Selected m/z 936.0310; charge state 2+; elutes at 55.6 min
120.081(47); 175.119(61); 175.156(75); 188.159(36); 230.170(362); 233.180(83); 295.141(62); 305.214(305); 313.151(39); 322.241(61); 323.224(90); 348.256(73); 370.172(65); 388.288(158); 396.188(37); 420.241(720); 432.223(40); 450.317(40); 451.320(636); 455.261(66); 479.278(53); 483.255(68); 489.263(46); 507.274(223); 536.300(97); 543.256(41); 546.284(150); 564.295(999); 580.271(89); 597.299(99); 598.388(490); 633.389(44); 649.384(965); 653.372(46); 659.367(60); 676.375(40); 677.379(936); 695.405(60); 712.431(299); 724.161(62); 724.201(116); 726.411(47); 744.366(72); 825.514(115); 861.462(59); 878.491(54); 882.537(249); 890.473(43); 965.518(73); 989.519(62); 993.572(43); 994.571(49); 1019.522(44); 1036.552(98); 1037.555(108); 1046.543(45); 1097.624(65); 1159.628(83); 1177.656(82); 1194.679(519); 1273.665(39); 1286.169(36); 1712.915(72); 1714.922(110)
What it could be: {"(tmtpro)-DSGLPSQGLNFK(tmtpro)": "almost certain"}
Formula: C71[13C]14H137N17[15N]4O25 | Precursor error: +1.5 ppm | Share of listed intensity explained: 78% | Backbone bonds with an ion: 11 of 11 | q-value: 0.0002 | Residues whose order the peaks leave open: none
Peak labels: immonium F 120.081, internal PSQ-H2O 295.141, cleaved tag 305.214, internal PSQ 313.151, internal PSQG 370.172, b1 420.241, internal GLNF 432.223, y1 451.320, a2 479.278, internal PSQGL 483.255, b2-H2O 489.263, b2 507.274, a3 536.300, b3-H2O 546.284, b3 564.295, internal PSQGLN 597.299, y2 598.388, a4 649.384, b4-H2O 659.367, b4 677.379, y3-NH3 695.405, y3 712.431, y11++ 726.411, y4 825.514, b6 861.462, y5 882.537, b7 989.519, y6-NH3 993.572, y6-NH3 13C 994.571, b8 1046.543, y7 1097.624, b9 1159.628, y8-NH3 1177.656, y8 1194.679, b10 1273.665

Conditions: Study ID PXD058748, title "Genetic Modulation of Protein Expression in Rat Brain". organism=Rattus norvegicus. Conditions of this sample: material: whole brain. Protease used: trypsin. For these measurements the instrument was Orbitrap Fusion and fragmentation was done by HCD.